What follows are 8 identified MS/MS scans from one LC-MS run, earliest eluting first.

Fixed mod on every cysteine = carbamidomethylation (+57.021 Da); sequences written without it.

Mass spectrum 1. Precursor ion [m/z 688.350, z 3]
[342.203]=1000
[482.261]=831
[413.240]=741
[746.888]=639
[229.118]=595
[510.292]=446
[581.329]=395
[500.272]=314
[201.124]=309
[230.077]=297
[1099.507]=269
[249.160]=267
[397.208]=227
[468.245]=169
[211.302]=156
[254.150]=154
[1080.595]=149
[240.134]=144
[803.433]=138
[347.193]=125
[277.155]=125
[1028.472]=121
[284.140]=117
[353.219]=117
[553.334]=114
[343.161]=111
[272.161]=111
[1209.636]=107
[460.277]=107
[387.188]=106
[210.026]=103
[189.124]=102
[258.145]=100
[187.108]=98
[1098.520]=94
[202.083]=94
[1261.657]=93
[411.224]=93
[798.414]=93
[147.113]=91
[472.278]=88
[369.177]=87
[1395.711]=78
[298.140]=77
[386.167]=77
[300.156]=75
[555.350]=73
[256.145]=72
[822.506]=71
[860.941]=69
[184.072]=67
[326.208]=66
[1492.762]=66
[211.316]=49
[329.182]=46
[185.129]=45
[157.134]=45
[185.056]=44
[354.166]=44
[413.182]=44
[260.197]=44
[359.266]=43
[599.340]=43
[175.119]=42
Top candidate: NDLDLPWEYTDKVDVLK
Match probability: 0.99
Could also be: n/a
Interpreted peaks:
[342.203]=1000 = n/a
[482.261]=831 = n/a
[413.240]=741 = n/a
[746.888]=639 = y12++
[229.118]=595 = n/a
[510.292]=446 = n/a
[581.329]=395 = n/a
[500.272]=314 = n/a
[201.124]=309 = n/a
[230.077]=297 = b2
[1099.507]=269 = n/a
[249.160]=267 = n/a
[397.208]=227 = n/a
[468.245]=169 = n/a
[211.302]=156 = n/a
[254.150]=154 = n/a
[1080.595]=149 = y9
[240.134]=144 = n/a
[803.433]=138 = y13++
[347.193]=125 = n/a
[277.155]=125 = n/a
[1028.472]=121 = n/a
[284.140]=117 = n/a
[353.219]=117 = n/a
[553.334]=114 = n/a
[343.161]=111 = b3
[272.161]=111 = n/a
[1209.636]=107 = y10
[460.277]=107 = n/a
[387.188]=106 = n/a
[210.026]=103 = n/a
[189.124]=102 = n/a
[258.145]=100 = n/a
[187.108]=98 = n/a
[1098.520]=94 = n/a
[202.083]=94 = a2
[1261.657]=93 = n/a
[411.224]=93 = n/a
[798.414]=93 = n/a
[147.113]=91 = y1
[472.278]=88 = n/a
[369.177]=87 = n/a
[1395.711]=78 = y11
[298.140]=77 = n/a
[386.167]=77 = n/a
[300.156]=75 = n/a
[555.350]=73 = y5-H2O
[256.145]=72 = n/a
[822.506]=71 = n/a
[860.941]=69 = y14++
[184.072]=67 = n/a
[326.208]=66 = n/a
[1492.762]=66 = y12
[211.316]=49 = n/a
[329.182]=46 = n/a
[185.129]=45 = n/a
[157.134]=45 = n/a
[185.056]=44 = n/a
[354.166]=44 = n/a
[413.182]=44 = n/a
[260.197]=44 = y2
[359.266]=43 = y3
[599.340]=43 = n/a
[175.119]=42 = n/a

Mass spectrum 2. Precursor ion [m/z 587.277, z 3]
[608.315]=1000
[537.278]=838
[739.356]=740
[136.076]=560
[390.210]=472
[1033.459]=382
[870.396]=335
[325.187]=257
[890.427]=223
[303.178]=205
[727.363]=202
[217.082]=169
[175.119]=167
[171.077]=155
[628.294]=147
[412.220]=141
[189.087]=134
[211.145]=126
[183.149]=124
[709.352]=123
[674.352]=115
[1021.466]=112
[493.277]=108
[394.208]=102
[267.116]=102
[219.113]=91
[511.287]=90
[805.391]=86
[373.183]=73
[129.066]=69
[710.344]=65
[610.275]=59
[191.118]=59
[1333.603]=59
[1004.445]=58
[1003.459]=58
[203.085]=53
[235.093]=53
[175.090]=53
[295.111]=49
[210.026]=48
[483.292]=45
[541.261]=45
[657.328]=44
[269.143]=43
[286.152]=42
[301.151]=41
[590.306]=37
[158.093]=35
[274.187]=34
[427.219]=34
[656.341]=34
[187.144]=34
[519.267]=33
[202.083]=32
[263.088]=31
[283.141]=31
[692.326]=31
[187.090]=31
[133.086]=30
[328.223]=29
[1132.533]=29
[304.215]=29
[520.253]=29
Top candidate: TDPLNSVYMMAFSGAR
Match probability: 0.99
Could also be: n/a
Interpreted peaks:
[608.315]=1000 = y6
[537.278]=838 = y5
[739.356]=740 = y7
[136.076]=560 = Y immonium
[390.210]=472 = y4
[1033.459]=382 = y9
[870.396]=335 = y8
[325.187]=257 = int(PLN)
[890.427]=223 = b8
[303.178]=205 = y3
[727.363]=202 = b7
[217.082]=169 = b2
[175.119]=167 = y1
[171.077]=155 = n/a
[628.294]=147 = b6
[412.220]=141 = int(PLNS)
[189.087]=134 = a2
[211.145]=126 = int(PL)
[183.149]=124 = int(PL-CO)
[709.352]=123 = b7-H2O
[674.352]=115 = int(PLNSVY)
[1021.466]=112 = b9
[493.277]=108 = n/a
[394.208]=102 = n/a
[267.116]=102 = int(YM-CO)
[219.113]=91 = int(AF)
[511.287]=90 = int(PLNSV)
[805.391]=86 = n/a
[373.183]=73 = y4-NH3
[129.066]=69 = int(GA)
[710.344]=65 = n/a
[610.275]=59 = n/a
[191.118]=59 = int(AF-CO)
[1333.603]=59 = y12
[1004.445]=58 = b9-NH3
[1003.459]=58 = b9-H2O
[203.085]=53 = int(MA)
[235.093]=53 = int(MM-CO)
[175.090]=53 = int(MA-CO)
[295.111]=49 = int(YM)
[210.026]=48 = n/a
[483.292]=45 = n/a
[541.261]=45 = b5
[657.328]=44 = n/a
[269.143]=43 = y5++
[286.152]=42 = y3-NH3
[301.151]=41 = int(NSV)
[590.306]=37 = y6-H2O
[158.093]=35 = y1-NH3
[274.187]=34 = n/a
[427.219]=34 = b4
[656.341]=34 = n/a
[187.144]=34 = n/a
[519.267]=33 = y5-H2O
[202.083]=32 = int(NS)
[263.088]=31 = int(MM)
[283.141]=31 = int(NSV-H2O)
[692.326]=31 = n/a
[187.090]=31 = n/a
[133.086]=30 = n/a
[328.223]=29 = n/a
[1132.533]=29 = y10
[304.215]=29 = n/a
[520.253]=29 = y5-NH3

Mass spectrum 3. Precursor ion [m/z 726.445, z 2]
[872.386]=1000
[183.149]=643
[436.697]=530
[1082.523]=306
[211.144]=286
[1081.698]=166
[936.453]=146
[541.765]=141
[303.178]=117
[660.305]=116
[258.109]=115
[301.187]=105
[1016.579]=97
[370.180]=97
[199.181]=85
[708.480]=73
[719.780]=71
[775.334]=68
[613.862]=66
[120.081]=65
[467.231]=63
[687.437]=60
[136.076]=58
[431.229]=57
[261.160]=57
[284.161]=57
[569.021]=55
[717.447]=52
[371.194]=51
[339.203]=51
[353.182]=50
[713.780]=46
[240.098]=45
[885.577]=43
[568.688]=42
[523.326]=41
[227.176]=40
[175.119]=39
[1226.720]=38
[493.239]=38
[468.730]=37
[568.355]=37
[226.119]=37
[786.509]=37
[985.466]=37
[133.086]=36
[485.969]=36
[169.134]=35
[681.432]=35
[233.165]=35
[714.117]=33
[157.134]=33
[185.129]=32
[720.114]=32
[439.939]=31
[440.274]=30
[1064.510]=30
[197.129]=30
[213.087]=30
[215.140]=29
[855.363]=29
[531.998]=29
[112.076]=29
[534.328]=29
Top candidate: QEIPVVVGILSGLK
Match probability: 0.90
Could also be: n/a
Interpreted peaks:
[872.386]=1000 = n/a
[183.149]=643 = n/a
[436.697]=530 = n/a
[1082.523]=306 = n/a
[211.144]=286 = n/a
[1081.698]=166 = y11
[936.453]=146 = n/a
[541.765]=141 = n/a
[303.178]=117 = n/a
[660.305]=116 = n/a
[258.109]=115 = b2
[301.187]=105 = n/a
[1016.579]=97 = n/a
[370.180]=97 = n/a
[199.181]=85 = n/a
[708.480]=73 = n/a
[719.780]=71 = n/a
[775.334]=68 = n/a
[613.862]=66 = n/a
[120.081]=65 = n/a
[467.231]=63 = n/a
[687.437]=60 = y7
[136.076]=58 = n/a
[431.229]=57 = n/a
[261.160]=57 = n/a
[284.161]=57 = n/a
[569.021]=55 = n/a
[717.447]=52 = parent-H2O++
[371.194]=51 = b3
[339.203]=51 = n/a
[353.182]=50 = b3-H2O
[713.780]=46 = n/a
[240.098]=45 = b2-H2O
[885.577]=43 = y9
[568.688]=42 = n/a
[523.326]=41 = n/a
[227.176]=40 = n/a
[175.119]=39 = n/a
[1226.720]=38 = n/a
[493.239]=38 = n/a
[468.730]=37 = n/a
[568.355]=37 = n/a
[226.119]=37 = n/a
[786.509]=37 = y8
[985.466]=37 = n/a
[133.086]=36 = n/a
[485.969]=36 = n/a
[169.134]=35 = n/a
[681.432]=35 = n/a
[233.165]=35 = n/a
[714.117]=33 = n/a
[157.134]=33 = n/a
[185.129]=32 = n/a
[720.114]=32 = n/a
[439.939]=31 = n/a
[440.274]=30 = n/a
[1064.510]=30 = n/a
[197.129]=30 = n/a
[213.087]=30 = n/a
[215.140]=29 = n/a
[855.363]=29 = n/a
[531.998]=29 = n/a
[112.076]=29 = n/a
[534.328]=29 = n/a

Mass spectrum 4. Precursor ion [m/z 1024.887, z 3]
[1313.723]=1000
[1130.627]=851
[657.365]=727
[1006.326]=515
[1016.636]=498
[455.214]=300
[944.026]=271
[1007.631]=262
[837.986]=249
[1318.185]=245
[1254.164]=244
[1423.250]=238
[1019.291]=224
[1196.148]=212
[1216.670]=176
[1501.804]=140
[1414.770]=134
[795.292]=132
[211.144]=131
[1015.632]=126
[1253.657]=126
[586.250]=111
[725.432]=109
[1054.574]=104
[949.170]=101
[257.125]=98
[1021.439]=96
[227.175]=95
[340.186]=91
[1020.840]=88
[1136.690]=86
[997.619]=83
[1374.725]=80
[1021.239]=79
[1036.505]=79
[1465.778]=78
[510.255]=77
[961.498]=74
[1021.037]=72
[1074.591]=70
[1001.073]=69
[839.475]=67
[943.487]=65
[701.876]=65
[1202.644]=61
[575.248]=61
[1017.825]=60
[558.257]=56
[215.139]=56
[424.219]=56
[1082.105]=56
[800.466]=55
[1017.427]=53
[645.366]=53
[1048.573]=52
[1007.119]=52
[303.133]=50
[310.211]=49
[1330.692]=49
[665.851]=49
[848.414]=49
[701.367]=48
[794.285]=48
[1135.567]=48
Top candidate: ITIYNQDLLQQAGLSTPPATFAELAVAAR
Match probability: 0.90
Could also be: n/a
Interpreted peaks:
[1313.723]=1000 = y13
[1130.627]=851 = n/a
[657.365]=727 = y13++
[1006.326]=515 = n/a
[1016.636]=498 = n/a
[455.214]=300 = n/a
[944.026]=271 = n/a
[1007.631]=262 = n/a
[837.986]=249 = n/a
[1318.185]=245 = n/a
[1254.164]=244 = n/a
[1423.250]=238 = n/a
[1019.291]=224 = n/a
[1196.148]=212 = n/a
[1216.670]=176 = y12
[1501.804]=140 = y15
[1414.770]=134 = y14
[795.292]=132 = n/a
[211.144]=131 = n/a
[1015.632]=126 = n/a
[1253.657]=126 = n/a
[586.250]=111 = n/a
[725.432]=109 = n/a
[1054.574]=104 = n/a
[949.170]=101 = n/a
[257.125]=98 = int(QAG)
[1021.439]=96 = n/a
[227.175]=95 = n/a
[340.186]=91 = n/a
[1020.840]=88 = n/a
[1136.690]=86 = n/a
[997.619]=83 = n/a
[1374.725]=80 = n/a
[1021.239]=79 = n/a
[1036.505]=79 = n/a
[1465.778]=78 = n/a
[510.255]=77 = n/a
[961.498]=74 = b8
[1021.037]=72 = n/a
[1074.591]=70 = b9
[1001.073]=69 = n/a
[839.475]=67 = n/a
[943.487]=65 = b8-H2O
[701.876]=65 = n/a
[1202.644]=61 = b10
[575.248]=61 = n/a
[1017.825]=60 = n/a
[558.257]=56 = n/a
[215.139]=56 = b2
[424.219]=56 = n/a
[1082.105]=56 = n/a
[800.466]=55 = y8
[1017.427]=53 = n/a
[645.366]=53 = n/a
[1048.573]=52 = y10
[1007.119]=52 = n/a
[303.133]=50 = n/a
[310.211]=49 = b3-H2O
[1330.692]=49 = b11
[665.851]=49 = n/a
[848.414]=49 = b7
[701.367]=48 = n/a
[794.285]=48 = n/a
[1135.567]=48 = n/a

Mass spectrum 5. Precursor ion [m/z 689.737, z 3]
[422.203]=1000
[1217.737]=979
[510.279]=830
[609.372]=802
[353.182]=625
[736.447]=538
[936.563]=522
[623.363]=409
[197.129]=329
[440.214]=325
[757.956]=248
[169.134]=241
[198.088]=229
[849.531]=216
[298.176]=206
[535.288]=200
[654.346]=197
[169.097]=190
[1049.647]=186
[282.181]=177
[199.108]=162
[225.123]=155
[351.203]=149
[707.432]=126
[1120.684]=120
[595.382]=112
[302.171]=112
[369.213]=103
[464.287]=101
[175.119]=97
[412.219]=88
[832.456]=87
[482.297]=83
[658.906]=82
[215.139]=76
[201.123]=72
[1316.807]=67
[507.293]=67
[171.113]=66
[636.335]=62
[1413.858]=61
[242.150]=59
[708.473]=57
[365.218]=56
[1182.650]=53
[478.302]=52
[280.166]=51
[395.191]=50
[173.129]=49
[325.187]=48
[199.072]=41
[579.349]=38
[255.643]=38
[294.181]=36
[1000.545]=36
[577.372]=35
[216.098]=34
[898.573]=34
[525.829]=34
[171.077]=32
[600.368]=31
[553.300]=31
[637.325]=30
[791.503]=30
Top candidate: [Gln->pyro-Glu]-QLQSLTPVPALSILLPTHR
Match probability: 0.99
Could also be: n/a
Interpreted peaks:
[422.203]=1000 = b4-H2O
[1217.737]=979 = y11
[510.279]=830 = y4
[609.372]=802 = y11++
[353.182]=625 = b3
[736.447]=538 = y6
[936.563]=522 = y8
[623.363]=409 = y5
[197.129]=329 = a2
[440.214]=325 = b4
[757.956]=248 = y14++
[169.134]=241 = n/a
[198.088]=229 = int(QS-H2O)
[849.531]=216 = y7
[298.176]=206 = int(TPV)
[535.288]=200 = b5-H2O
[654.346]=197 = b6
[169.097]=190 = int(PA)
[1049.647]=186 = y9
[282.181]=177 = int(PAL)
[199.108]=162 = int(TP)
[225.123]=155 = b2
[351.203]=149 = n/a
[707.432]=126 = y13++
[1120.684]=120 = y10
[595.382]=112 = int(PALSIL)
[302.171]=112 = int(SLT)
[369.213]=103 = int(PALS)
[464.287]=101 = n/a
[175.119]=97 = y1
[412.219]=88 = a4
[832.456]=87 = b8-H2O
[482.297]=83 = int(PALSI)
[658.906]=82 = y12++
[215.139]=76 = int(LT)
[201.123]=72 = int(SL)
[1316.807]=67 = y12
[507.293]=67 = n/a
[171.113]=66 = int(TP-CO)
[636.335]=62 = b6-H2O
[1413.858]=61 = y13
[242.150]=59 = int(LQ)
[708.473]=57 = n/a
[365.218]=56 = int(PVPA)
[1182.650]=53 = n/a
[478.302]=52 = int(PVPAL)
[280.166]=51 = int(TPV-H2O)
[395.191]=50 = n/a
[173.129]=49 = int(SL-CO)
[325.187]=48 = a3
[199.072]=41 = n/a
[579.349]=38 = n/a
[255.643]=38 = y4++
[294.181]=36 = int(PVP)
[1000.545]=36 = b10-H2O
[577.372]=35 = n/a
[216.098]=34 = int(QS)
[898.573]=34 = n/a
[525.829]=34 = n/a
[171.077]=32 = n/a
[600.368]=31 = y11-H2O++
[553.300]=31 = b5
[637.325]=30 = b6-NH3
[791.503]=30 = n/a

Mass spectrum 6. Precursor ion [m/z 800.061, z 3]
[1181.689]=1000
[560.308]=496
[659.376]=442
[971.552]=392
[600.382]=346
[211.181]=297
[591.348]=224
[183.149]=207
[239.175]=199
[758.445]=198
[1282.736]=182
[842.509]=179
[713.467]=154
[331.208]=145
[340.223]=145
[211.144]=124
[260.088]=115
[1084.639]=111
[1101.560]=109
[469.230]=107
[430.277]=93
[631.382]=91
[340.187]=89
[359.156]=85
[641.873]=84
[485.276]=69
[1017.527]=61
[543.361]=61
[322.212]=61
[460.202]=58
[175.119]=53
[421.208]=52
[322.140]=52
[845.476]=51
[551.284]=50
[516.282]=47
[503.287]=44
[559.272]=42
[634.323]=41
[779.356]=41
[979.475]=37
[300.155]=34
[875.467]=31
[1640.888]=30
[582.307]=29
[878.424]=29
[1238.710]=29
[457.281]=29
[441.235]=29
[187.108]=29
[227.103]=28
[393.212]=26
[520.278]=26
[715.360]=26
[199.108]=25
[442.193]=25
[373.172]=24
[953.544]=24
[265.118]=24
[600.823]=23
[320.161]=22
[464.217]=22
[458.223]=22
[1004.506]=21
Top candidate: ADLVTQMVYEFPELQGIMGEK
Match probability: 0.90
Could also be: n/a
Interpreted peaks:
[1181.689]=1000 = n/a
[560.308]=496 = n/a
[659.376]=442 = n/a
[971.552]=392 = n/a
[600.382]=346 = n/a
[211.181]=297 = n/a
[591.348]=224 = n/a
[183.149]=207 = n/a
[239.175]=199 = n/a
[758.445]=198 = n/a
[1282.736]=182 = n/a
[842.509]=179 = n/a
[713.467]=154 = n/a
[331.208]=145 = n/a
[340.223]=145 = n/a
[211.144]=124 = n/a
[260.088]=115 = n/a
[1084.639]=111 = n/a
[1101.560]=109 = y10
[469.230]=107 = n/a
[430.277]=93 = n/a
[631.382]=91 = n/a
[340.187]=89 = n/a
[359.156]=85 = n/a
[641.873]=84 = n/a
[485.276]=69 = n/a
[1017.527]=61 = n/a
[543.361]=61 = n/a
[322.212]=61 = n/a
[460.202]=58 = n/a
[175.119]=53 = n/a
[421.208]=52 = n/a
[322.140]=52 = n/a
[845.476]=51 = n/a
[551.284]=50 = y10++
[516.282]=47 = n/a
[503.287]=44 = n/a
[559.272]=42 = n/a
[634.323]=41 = y6
[779.356]=41 = n/a
[979.475]=37 = n/a
[300.155]=34 = b3
[875.467]=31 = y8
[1640.888]=30 = n/a
[582.307]=29 = n/a
[878.424]=29 = n/a
[1238.710]=29 = n/a
[457.281]=29 = n/a
[441.235]=29 = n/a
[187.108]=29 = n/a
[227.103]=28 = n/a
[393.212]=26 = n/a
[520.278]=26 = n/a
[715.360]=26 = n/a
[199.108]=25 = n/a
[442.193]=25 = n/a
[373.172]=24 = n/a
[953.544]=24 = n/a
[265.118]=24 = n/a
[600.823]=23 = n/a
[320.161]=22 = n/a
[464.217]=22 = y4
[458.223]=22 = n/a
[1004.506]=21 = y9

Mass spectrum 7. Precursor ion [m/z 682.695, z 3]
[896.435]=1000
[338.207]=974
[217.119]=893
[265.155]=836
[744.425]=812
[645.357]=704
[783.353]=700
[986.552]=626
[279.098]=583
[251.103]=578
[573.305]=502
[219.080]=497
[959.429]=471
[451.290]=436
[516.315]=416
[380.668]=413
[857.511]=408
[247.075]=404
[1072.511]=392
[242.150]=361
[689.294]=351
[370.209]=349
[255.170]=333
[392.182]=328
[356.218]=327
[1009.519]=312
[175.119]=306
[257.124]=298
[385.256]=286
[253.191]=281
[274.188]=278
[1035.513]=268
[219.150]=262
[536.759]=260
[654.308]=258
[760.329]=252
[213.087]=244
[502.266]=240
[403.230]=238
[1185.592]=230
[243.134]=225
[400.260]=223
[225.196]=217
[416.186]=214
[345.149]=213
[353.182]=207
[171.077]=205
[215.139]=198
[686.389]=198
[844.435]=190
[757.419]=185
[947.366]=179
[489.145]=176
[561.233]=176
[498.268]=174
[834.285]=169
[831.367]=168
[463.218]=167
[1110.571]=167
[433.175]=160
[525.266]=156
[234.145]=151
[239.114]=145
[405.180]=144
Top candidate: M[Oxidation]EGVQQAAQLIQQLQVFV
Match probability: 0.90
Could also be: n/a
Interpreted peaks:
[896.435]=1000 = n/a
[338.207]=974 = n/a
[217.119]=893 = n/a
[265.155]=836 = y2
[744.425]=812 = n/a
[645.357]=704 = n/a
[783.353]=700 = n/a
[986.552]=626 = n/a
[279.098]=583 = n/a
[251.103]=578 = n/a
[573.305]=502 = n/a
[219.080]=497 = n/a
[959.429]=471 = b9
[451.290]=436 = n/a
[516.315]=416 = n/a
[380.668]=413 = n/a
[857.511]=408 = n/a
[247.075]=404 = n/a
[1072.511]=392 = b10
[242.150]=361 = n/a
[689.294]=351 = b6
[370.209]=349 = n/a
[255.170]=333 = n/a
[392.182]=328 = n/a
[356.218]=327 = n/a
[1009.519]=312 = n/a
[175.119]=306 = n/a
[257.124]=298 = n/a
[385.256]=286 = n/a
[253.191]=281 = n/a
[274.188]=278 = n/a
[1035.513]=268 = n/a
[219.150]=262 = n/a
[536.759]=260 = n/a
[654.308]=258 = n/a
[760.329]=252 = b7
[213.087]=244 = b2-CH4SO
[502.266]=240 = n/a
[403.230]=238 = n/a
[1185.592]=230 = b11
[243.134]=225 = n/a
[400.260]=223 = n/a
[225.196]=217 = n/a
[416.186]=214 = n/a
[345.149]=213 = n/a
[353.182]=207 = n/a
[171.077]=205 = n/a
[215.139]=198 = n/a
[686.389]=198 = n/a
[844.435]=190 = n/a
[757.419]=185 = n/a
[947.366]=179 = n/a
[489.145]=176 = n/a
[561.233]=176 = b5
[498.268]=174 = n/a
[834.285]=169 = n/a
[831.367]=168 = b8
[463.218]=167 = n/a
[1110.571]=167 = n/a
[433.175]=160 = b4
[525.266]=156 = n/a
[234.145]=151 = n/a
[239.114]=145 = n/a
[405.180]=144 = a4

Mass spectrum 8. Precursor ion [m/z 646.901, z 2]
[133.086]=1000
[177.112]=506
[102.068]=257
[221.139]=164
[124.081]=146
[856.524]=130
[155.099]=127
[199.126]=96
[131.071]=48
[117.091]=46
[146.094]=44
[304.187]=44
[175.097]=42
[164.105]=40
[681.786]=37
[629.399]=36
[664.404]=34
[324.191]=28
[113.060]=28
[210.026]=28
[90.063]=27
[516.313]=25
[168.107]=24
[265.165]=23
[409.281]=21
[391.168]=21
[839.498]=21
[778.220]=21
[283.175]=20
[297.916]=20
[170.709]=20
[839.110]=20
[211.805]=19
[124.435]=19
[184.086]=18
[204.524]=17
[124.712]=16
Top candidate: [Gln->pyro-Glu]-QVLINLLANAIK
Match probability: 0.90
Could also be: n/a
Interpreted peaks:
[133.086]=1000 = n/a
[177.112]=506 = n/a
[102.068]=257 = n/a
[221.139]=164 = n/a
[124.081]=146 = n/a
[856.524]=130 = y8
[155.099]=127 = n/a
[199.126]=96 = n/a
[131.071]=48 = n/a
[117.091]=46 = n/a
[146.094]=44 = n/a
[304.187]=44 = n/a
[175.097]=42 = n/a
[164.105]=40 = n/a
[681.786]=37 = n/a
[629.399]=36 = y6
[664.404]=34 = b6
[324.191]=28 = b3
[113.060]=28 = n/a
[210.026]=28 = n/a
[90.063]=27 = n/a
[516.313]=25 = y5
[168.107]=24 = n/a
[265.165]=23 = n/a
[409.281]=21 = n/a
[391.168]=21 = n/a
[839.498]=21 = y8-NH3
[778.220]=21 = n/a
[283.175]=20 = n/a
[297.916]=20 = n/a
[170.709]=20 = n/a
[839.110]=20 = n/a
[211.805]=19 = n/a
[124.435]=19 = n/a
[184.086]=18 = n/a
[204.524]=17 = n/a
[124.712]=16 = n/a

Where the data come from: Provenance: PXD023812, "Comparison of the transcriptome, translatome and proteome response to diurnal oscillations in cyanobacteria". Organism(s): Synechocystis sp. PCC 6803 substr. GT-I. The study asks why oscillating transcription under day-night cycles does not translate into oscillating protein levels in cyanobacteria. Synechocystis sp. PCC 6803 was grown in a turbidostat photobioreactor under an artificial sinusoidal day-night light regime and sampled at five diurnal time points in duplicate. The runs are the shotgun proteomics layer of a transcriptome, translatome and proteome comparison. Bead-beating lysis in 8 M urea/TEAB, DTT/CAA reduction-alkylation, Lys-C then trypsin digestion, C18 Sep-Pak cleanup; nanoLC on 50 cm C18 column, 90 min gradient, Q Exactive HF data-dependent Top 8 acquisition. Proteins were proteolysed with trypsin. Measured on Q Exactive HF (HCD).